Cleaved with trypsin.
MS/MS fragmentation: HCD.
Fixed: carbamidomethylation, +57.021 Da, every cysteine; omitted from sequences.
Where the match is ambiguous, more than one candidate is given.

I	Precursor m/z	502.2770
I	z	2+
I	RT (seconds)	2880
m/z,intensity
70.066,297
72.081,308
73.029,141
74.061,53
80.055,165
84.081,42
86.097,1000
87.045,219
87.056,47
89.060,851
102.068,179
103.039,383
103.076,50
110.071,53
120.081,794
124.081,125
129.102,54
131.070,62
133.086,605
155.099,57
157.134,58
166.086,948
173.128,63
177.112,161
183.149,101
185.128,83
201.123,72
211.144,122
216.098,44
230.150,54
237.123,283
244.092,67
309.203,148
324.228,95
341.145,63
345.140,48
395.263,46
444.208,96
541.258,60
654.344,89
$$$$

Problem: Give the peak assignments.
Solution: 166.086 = y1 | 237.123 = y2 | 201.123 = b2 | 444.208 = b4 | 541.258 = b5 | 654.344 = b6 | 173.128 = a2 | 157.134 = int LA-CO | 183.149 = int PI-CO | 185.128 = int LA | 211.144 = int PI | 216.098 = int TN | 244.092 = int NE | 324.228 = int PIL | 341.145 = int NEP | 345.140 = int TNE | 395.263 = int PILA | 70.066 = imm(P) | 72.081 = imm(V) | 74.061 = imm(T) | 86.097 = imm(L/I) | 87.056 = imm(N) | 120.081 = imm(F)

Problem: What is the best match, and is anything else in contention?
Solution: VTNEPILAF
Confidence: 99%
Not ruled out: none close

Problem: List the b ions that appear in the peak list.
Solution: b2, b4, b5 and b6.

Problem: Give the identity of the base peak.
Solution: Identity of m/z 86.097: imm(L/I) - the immonium ion of leucine or isoleucine.